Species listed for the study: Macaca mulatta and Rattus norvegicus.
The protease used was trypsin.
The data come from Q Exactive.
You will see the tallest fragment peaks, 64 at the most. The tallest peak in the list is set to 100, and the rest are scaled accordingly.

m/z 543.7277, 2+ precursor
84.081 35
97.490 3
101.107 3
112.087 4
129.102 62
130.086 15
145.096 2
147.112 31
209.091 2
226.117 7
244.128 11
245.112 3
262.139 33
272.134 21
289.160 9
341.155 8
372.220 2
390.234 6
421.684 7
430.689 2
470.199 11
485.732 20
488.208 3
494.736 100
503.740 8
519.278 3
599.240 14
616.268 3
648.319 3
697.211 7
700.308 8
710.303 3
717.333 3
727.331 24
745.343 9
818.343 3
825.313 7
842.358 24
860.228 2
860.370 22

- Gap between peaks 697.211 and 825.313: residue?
  The distance between the peaks is 128.102, which fits the residue mass of lysine (K), 128.095.

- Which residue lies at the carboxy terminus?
  Lysine, K.

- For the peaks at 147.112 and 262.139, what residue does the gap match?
  A difference of 115.027 is observed; it matches aspartate (D), residue mass 115.027.

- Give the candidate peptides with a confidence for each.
  * RDS(ph)EEKDK, almost certain, 99%

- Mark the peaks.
  p-H3PO4²⁺ at 494.736, y1-H2O at 129.102, imm. K-NH3 at 84.081, y2 at 262.139, y1 at 147.112, b7-H3PO4 at 842.358, b6-H3PO4 at 727.331, b2 at 272.134, y1-NH3 at 130.086, b5-H3PO4 at 599.240, y2-H2O at 244.128, b4-H3PO4 at 470.199, b3-H3PO4 at 341.155, b6 at 825.313, b5 at 697.211, b7-H3PO4²⁺ at 421.684, y3 at 390.234, imm. R-NH3 at 112.087, y2-NH3 at 245.112, y6-H3PO4 at 717.333, imm. K at 101.107, y4 at 519.278, y5 at 648.319, y3-H2O at 372.220

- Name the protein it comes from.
  Microtubule-associated protein 1A (Map1a, P34926, Rattus norvegicus), residues 1445 to 1452 (not unique: other genes encoding it, 2).

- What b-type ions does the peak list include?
  b2, b5 and b6.

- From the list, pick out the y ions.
  y1, y2, y3, y4 and y5.

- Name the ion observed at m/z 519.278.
  It is y4 at m/z 519.278: the last 4 residues (EKDK), charge 1+.